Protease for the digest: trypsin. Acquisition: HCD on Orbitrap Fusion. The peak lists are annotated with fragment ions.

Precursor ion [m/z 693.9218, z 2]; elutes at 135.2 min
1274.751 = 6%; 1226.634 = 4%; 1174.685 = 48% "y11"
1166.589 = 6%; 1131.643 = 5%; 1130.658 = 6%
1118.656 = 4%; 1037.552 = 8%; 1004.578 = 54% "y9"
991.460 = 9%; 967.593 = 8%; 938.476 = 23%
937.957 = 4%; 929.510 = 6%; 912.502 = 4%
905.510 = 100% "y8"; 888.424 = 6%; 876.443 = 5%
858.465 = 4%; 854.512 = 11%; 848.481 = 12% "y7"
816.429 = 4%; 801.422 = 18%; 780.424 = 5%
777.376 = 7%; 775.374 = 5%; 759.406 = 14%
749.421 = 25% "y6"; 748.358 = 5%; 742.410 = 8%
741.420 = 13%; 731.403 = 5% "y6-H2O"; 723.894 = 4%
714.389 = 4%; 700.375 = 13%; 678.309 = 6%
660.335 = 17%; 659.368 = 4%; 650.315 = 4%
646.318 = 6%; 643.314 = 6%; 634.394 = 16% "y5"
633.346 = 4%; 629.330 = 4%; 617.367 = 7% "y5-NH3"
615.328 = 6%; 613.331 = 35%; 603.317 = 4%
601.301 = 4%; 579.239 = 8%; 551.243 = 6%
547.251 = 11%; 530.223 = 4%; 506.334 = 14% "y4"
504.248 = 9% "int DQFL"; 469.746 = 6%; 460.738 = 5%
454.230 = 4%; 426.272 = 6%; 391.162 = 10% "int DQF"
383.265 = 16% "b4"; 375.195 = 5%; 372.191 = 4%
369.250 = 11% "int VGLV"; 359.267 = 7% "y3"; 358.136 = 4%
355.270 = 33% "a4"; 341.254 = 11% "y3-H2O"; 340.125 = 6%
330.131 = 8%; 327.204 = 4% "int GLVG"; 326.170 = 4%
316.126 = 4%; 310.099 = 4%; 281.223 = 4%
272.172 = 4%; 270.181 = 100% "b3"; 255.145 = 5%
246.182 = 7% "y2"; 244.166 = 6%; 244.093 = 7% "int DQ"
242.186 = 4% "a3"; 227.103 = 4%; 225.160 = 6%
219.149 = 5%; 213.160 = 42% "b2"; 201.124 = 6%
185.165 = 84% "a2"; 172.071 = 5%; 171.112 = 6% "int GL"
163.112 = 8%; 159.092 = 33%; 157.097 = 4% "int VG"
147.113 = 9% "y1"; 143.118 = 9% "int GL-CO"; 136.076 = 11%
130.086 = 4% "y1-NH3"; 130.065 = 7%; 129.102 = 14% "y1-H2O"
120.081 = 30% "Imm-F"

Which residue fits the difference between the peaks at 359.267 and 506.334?
Spacing 147.067 -> phenylalanine (F), residue mass 147.068.

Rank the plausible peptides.
IVGLVGVDQFLVK 99%

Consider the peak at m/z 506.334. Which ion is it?
The ion y4 gives the peak at m/z 506.334; it corresponds to the last 4 residues (FLVK), charge 1+.